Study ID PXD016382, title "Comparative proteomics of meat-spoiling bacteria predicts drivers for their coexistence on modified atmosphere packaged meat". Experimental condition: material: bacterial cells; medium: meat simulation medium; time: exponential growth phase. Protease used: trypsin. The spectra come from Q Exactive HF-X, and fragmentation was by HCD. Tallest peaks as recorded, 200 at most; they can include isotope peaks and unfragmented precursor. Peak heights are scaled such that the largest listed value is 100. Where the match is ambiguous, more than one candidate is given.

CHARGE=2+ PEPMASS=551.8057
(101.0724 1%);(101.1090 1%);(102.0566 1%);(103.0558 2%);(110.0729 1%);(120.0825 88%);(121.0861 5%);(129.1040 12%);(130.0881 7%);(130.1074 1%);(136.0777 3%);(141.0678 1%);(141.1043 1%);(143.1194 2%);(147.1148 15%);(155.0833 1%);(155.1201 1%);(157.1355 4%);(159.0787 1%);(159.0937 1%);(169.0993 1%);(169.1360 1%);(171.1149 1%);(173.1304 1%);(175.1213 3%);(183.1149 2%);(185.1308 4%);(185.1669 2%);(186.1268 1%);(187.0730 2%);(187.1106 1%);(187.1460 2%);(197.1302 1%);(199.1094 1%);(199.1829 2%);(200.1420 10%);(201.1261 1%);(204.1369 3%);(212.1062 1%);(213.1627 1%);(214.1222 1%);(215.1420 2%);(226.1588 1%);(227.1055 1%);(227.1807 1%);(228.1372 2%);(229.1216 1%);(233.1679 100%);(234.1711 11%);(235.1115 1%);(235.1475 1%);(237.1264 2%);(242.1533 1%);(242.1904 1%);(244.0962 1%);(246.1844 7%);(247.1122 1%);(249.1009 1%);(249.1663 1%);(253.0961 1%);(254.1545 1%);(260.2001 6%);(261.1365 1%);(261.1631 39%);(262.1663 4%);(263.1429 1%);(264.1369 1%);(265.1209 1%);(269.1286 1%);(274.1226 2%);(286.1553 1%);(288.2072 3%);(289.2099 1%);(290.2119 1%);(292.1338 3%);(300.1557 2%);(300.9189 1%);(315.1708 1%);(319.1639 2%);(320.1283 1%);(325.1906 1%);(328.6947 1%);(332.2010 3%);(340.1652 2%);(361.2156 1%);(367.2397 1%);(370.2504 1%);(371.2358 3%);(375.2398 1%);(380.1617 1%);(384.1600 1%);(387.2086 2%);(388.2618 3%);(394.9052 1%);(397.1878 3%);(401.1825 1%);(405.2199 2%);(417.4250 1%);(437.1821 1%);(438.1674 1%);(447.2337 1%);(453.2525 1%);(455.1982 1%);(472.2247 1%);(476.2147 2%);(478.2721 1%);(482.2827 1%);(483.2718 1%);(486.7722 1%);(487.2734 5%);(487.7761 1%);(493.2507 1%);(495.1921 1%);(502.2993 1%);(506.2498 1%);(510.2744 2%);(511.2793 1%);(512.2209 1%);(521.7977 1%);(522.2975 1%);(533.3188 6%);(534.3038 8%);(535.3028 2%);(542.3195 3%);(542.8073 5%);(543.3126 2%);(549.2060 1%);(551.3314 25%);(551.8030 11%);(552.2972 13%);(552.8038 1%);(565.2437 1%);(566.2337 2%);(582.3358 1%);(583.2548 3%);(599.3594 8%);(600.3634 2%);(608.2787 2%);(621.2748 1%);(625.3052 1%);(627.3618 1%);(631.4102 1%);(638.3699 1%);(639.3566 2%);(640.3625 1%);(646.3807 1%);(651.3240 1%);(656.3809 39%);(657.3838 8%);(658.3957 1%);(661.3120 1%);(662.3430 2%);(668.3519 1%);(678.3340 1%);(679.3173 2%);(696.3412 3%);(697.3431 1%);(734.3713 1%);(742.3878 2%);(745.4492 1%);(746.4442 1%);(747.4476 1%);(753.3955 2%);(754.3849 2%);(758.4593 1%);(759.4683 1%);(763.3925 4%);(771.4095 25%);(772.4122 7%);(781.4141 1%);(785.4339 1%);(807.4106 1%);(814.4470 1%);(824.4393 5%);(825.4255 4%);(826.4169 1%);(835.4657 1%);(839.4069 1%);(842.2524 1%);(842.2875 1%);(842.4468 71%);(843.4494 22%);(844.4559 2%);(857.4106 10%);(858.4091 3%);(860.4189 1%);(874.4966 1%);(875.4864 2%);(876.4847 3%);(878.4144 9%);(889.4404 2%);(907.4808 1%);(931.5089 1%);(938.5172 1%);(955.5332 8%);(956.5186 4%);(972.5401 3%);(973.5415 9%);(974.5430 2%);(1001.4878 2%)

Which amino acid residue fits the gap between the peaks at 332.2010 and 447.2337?
The match is aspartate (D): gap 115.0327, residue mass 115.0269.

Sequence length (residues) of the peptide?
The peptide is 10 residues long.

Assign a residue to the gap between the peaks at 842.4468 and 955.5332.
Measured gap 113.0864 versus residue mass 113.0841: a match to leucine or isoleucine (L/I).

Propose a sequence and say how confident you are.
FLADGPNQLK - 99%

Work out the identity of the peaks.
mz,ion
101.0724,immonium Q
101.1090,immonium K
120.0825,immonium F
121.0861,immonium F+i
129.1040,y(1)-H2O
130.0881,y(1)-NH3
130.1074,y(1)-H2O+i
147.1148,y(1)
155.0833,int(GP)
157.1355,int(LA-CO)
159.0787,int(AD-CO)
185.1308,int(LA)
187.0730,int(AD)
212.1062,int(PN)
233.1679,a(2)
234.1711,a(2)+i
242.1533,int(QL)
242.1904,y(2)-H2O
244.0962,int(ADG)
260.2001,y(2)
261.1631,b(2)
262.1663,b(2)+i
269.1286,int(GPN)
328.6947,y(6)(2+)
332.2010,b(3)
340.1652,int(PNQ)
370.2504,y(3)-H2O
371.2358,y(3)-NH3
388.2618,y(3)
397.1878,int(GPNQ)
447.2337,b(4)
453.2525,int(PNQL)
478.2721,y(9)(2+)
551.8030,precursor(2+)
582.3358,y(5)-NH3
599.3594,y(5)
600.3634,y(5)+i
639.3566,y(6)-NH3
640.3625,y(6)-NH3+i
656.3809,y(6)
657.3838,y(6)+i
753.3955,y(7)-H2O
754.3849,y(7)-NH3
771.4095,y(7)
772.4122,y(7)+i
824.4393,y(8)-H2O
825.4255,y(8)-NH3
842.4468,y(8)
843.4494,y(8)+i
844.4559,y(8)+2i
955.5332,y(9)

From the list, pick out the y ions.
y1, y2, y3, y5, y6, y7, y8 and y9.